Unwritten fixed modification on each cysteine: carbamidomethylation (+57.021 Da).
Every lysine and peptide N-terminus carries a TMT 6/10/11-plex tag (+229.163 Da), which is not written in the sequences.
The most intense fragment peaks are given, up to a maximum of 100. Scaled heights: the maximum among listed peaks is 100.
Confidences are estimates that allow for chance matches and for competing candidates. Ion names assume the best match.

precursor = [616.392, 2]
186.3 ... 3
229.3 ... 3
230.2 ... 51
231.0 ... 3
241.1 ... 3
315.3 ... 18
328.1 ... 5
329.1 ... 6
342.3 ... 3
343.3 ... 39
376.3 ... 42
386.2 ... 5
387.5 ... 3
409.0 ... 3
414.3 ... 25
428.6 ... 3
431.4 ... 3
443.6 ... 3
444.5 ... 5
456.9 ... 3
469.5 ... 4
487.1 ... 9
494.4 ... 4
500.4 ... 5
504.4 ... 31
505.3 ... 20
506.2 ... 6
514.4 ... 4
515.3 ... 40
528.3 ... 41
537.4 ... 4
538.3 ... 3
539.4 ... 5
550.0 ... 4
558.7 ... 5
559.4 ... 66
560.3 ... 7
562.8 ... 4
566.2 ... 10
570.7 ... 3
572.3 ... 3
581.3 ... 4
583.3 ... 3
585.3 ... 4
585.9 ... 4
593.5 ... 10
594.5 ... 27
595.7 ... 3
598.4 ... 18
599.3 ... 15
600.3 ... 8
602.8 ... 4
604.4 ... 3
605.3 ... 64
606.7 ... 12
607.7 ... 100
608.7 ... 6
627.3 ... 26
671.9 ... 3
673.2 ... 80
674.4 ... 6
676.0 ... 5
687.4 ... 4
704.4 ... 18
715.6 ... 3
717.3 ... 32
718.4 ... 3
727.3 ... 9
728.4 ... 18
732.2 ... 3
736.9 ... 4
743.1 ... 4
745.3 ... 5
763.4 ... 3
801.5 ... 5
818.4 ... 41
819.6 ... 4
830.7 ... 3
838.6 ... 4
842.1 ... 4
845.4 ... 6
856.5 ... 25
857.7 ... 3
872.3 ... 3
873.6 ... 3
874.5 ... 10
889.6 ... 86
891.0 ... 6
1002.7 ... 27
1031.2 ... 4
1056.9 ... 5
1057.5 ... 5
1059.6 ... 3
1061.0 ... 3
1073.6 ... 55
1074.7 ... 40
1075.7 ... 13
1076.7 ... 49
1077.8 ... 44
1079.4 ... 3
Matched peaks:
m/z 315.3: a1+
m/z 343.3: b1+
m/z 376.3: y1+
m/z 386.2: a2+
m/z 414.3: b2+
m/z 500.4: a3+
m/z 504.4: y2+
m/z 528.3: b3+
m/z 605.3: y3+
m/z 607.7: prec-H2O++
m/z 627.3: b4+
m/z 687.4: y4-NH3+
m/z 704.4: y4+
m/z 728.4: b5+
m/z 818.4: y5+
m/z 819.6: y5+ isotope
m/z 856.5: b6+
m/z 889.6: y6+
Candidates:
1. LANVTQK (prob. 99%)
Chemical formula: C49[13C]8H100N12[15N]2O15
Monoisotopic mass: 1230.7702 Da
Share of listed intensity explained: 40%
Bonds covered: 6 of 6
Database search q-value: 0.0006
Protein's organism: Paratrimastix pyriformis
Precursor neutral mass: 1230.769 Da
Residues whose order the peaks leave open: none

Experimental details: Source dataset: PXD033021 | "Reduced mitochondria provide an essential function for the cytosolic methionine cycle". The material is from Paratrimastix pyriformis. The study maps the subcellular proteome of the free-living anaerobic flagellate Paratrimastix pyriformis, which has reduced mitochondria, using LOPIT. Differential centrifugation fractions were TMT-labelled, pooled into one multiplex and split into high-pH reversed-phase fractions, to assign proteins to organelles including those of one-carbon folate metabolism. Protein digestion was performed with trypsin. Run on Orbitrap Fusion, fragmented with CID. Fragments were measured at unit resolution, so match them within 0.5 m/z.